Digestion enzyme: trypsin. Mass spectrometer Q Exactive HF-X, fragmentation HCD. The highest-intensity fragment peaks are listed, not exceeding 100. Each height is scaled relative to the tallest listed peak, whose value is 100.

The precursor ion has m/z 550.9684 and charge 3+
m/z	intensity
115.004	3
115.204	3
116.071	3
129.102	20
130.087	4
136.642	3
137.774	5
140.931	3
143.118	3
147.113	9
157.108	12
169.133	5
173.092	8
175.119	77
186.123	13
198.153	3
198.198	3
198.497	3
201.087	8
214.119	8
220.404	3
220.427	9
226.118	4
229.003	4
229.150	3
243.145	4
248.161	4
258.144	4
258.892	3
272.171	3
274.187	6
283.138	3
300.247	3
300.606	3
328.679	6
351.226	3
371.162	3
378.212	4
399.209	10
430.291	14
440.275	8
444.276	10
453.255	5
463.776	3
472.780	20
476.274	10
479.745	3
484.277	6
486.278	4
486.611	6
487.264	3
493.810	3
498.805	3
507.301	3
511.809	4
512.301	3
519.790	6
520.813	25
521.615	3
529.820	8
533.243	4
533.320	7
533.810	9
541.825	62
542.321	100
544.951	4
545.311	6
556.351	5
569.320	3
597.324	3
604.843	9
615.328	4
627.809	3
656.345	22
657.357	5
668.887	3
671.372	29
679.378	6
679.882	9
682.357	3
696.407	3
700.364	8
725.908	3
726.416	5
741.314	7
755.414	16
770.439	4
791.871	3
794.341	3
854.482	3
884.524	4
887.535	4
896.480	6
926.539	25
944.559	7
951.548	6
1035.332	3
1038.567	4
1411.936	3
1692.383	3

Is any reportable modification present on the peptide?
No.

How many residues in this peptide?
15 amino acid residues.

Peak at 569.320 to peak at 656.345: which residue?
Delta = 87.025; match: serine (S) (residue mass 87.032).

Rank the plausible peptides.
AENKGISPVVSEHRK
Estimated confidence: 99%
Also possible: none in contention

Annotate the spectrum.
656.345 -> y5, 129.102 -> y1-18, 755.414 -> y6, 399.209 -> b8^2, 476.274 -> y8^2, 147.113 -> y1, 604.843 -> y11^2, 700.364 -> b7, 440.275 -> y3, 201.087 -> b2, 173.092 -> a2, 951.548 -> y8, 328.679 -> y5^2, 896.480 -> b9, 519.790 -> y9^2, 484.277 -> y13^3, 726.416 -> y13^2 isotope, 378.212 -> y6^2, 130.087 -> y1-17, 1038.567 -> y9, 682.357 -> b7-18, 854.482 -> y7, 725.908 -> y13^2, 668.887 -> y12^2, 569.320 -> y4